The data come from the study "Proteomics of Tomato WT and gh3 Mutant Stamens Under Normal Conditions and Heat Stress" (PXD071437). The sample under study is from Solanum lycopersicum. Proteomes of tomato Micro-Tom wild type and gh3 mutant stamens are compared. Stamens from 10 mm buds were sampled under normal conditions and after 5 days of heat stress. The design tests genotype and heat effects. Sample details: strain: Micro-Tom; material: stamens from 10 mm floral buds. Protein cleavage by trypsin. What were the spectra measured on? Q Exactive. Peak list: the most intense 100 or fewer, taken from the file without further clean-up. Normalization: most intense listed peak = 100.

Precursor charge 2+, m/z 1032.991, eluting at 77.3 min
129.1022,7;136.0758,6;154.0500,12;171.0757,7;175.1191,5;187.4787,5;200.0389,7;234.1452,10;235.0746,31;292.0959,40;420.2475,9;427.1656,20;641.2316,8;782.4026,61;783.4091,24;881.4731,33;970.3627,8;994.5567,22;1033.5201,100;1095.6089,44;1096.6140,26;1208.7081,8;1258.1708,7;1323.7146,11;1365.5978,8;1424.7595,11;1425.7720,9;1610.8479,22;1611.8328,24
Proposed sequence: SM(ox)GYGETDITLVSFQSVSK - secure
Mods: oxidation on M2
Elemental formula: C89H141N21O33S
Calculated mass: 2063.9721 Da
Matched intensity: 66%
Bonds covered: 12 of 18
Protein's organism: Solanum lycopersicum
Annotated peaks: {"782.4026": "y7", "1095.6089": "y10", "292.0959": "b3", "881.4731": "y8", "235.0746": "b2", "1096.6140": "y10 iso1", "783.4091": "y7 iso1", "994.5567": "y9", "1610.8479": "y15", "1424.7595": "y13", "1323.7146": "y12", "234.1452": "y2", "1425.7720": "y13 iso1", "420.2475": "y4", "1208.7081": "y11", "641.2316": "b6", "171.0757": "b2-CH4SO", "129.1022": "y1-H2O", "136.0758": "imm(Y)"}